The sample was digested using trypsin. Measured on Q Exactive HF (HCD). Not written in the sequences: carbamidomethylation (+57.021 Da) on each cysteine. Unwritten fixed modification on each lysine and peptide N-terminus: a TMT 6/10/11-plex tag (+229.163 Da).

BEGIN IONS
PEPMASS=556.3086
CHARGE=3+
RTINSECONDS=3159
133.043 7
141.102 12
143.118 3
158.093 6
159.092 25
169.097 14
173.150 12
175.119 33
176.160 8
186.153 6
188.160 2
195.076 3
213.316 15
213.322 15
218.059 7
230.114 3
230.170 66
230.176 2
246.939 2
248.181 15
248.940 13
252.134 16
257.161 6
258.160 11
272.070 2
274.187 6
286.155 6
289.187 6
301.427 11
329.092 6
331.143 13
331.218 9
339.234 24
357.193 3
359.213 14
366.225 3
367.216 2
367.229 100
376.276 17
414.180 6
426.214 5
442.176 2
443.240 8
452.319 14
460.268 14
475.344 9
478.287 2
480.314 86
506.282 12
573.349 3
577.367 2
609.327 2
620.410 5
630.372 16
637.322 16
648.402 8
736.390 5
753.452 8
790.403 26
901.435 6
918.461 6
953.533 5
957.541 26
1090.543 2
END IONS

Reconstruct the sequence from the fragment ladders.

The precursor ion (m/z 556.3086, charge 3+) has a neutral mass of 1665.904 Da.

Start at 19.018 (water plus a proton) and follow the y series from the C-terminus:
y1 175.119: +156.101 = R
y2 274.187: +99.068 = V
y3 460.268: +186.081 = W
y4 573.349: +113.081 = L/I
y5 630.372: +57.023 = G
y6 790.403: +160.031 = C(+57.02)
y7 918.461: +128.058 = Q
y9 1090.543: +172.082 = a gap that could be A + T
The gap from the last y ion to the whole peptide (MH+) is 576.37, which corresponds to a gap of unknown composition

Stepping through the b ions from the N-terminus, beginning from a proton (1.007):
b1 367.229: +366.222 = H with the terminal +229.16
b2 480.314: +113.085 = L/I
b3 577.367: +97.053 = P
b4 648.402: +71.035 = A

Between the cleavages of b 648.402 and y 918.461, by the precursor mass: 101.06 = T

The matched peptide is HIPATQCGIWVR, calculated mass 1665.898 Da. Note that the steps do not separate L from I.

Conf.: 99%
Annotation:
C(cam) immonium 133.043
PA-CO internal 141.102
y1-NH3 158.093
W immonium 159.092
PA internal 169.097
y1 175.119
CG internal 218.059
TQ internal 230.114
whole tag 230.170
y2-NH3 257.161
WV-CO internal 258.160
y2 274.187
WV internal 286.155
b3 2+ 289.187
CGI internal 331.143
a1 339.234
GIW internal 357.193
b5-H2O 2+ 366.225
b1 367.229
y3-NH3 443.240
a2 452.319
y3 460.268
b2 480.314
y4 573.349
b3 577.367
a4 620.410
y5 630.372
b4 648.402
y6 790.403
y7-NH3 901.435
y7 918.461
y9 1090.543